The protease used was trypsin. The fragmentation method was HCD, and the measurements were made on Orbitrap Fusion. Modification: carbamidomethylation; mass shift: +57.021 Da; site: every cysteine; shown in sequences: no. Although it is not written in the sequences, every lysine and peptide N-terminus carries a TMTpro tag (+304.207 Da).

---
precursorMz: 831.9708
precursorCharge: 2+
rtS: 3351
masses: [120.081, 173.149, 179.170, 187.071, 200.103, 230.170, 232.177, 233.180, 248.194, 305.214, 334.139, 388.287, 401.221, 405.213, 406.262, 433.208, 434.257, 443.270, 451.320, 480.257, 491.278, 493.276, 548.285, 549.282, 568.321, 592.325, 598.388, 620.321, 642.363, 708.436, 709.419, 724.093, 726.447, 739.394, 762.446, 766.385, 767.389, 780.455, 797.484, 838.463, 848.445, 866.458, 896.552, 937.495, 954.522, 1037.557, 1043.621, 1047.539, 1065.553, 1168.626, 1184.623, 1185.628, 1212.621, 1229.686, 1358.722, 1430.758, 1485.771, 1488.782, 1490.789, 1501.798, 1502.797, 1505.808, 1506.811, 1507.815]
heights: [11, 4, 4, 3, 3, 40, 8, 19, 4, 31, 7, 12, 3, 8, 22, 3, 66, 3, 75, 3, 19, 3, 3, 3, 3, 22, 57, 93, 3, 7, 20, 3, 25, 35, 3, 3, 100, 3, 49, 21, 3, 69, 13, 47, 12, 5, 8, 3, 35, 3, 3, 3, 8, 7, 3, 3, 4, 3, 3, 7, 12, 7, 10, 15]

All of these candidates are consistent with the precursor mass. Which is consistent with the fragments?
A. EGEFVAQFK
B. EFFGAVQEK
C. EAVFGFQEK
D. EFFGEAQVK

The answer is A.

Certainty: secure, 99%
Peaks accounted for:
767.389,b4
620.321,b3
451.320,y1
866.458,b5
434.257,b1
598.388,y2
797.484,y4
937.495,b6
739.394,a4
1065.553,b7
305.214,cleaved tag
726.447,y3
592.325,a3
406.262,a1
838.463,a5
709.419,y3-NH3
491.278,b2
896.552,y5
120.081,imm. F
1212.621,b8
1043.621,y6
334.139,int. GEF
708.436,y3-H2O
1229.686,y8
1037.557,a7
433.208,int. GEFV
848.445,b5-H2O
1185.628,a8 isotope
780.455,y4-NH3
1184.623,a8
200.103,int. AQ
187.071,int. GE
1047.539,b7-H2O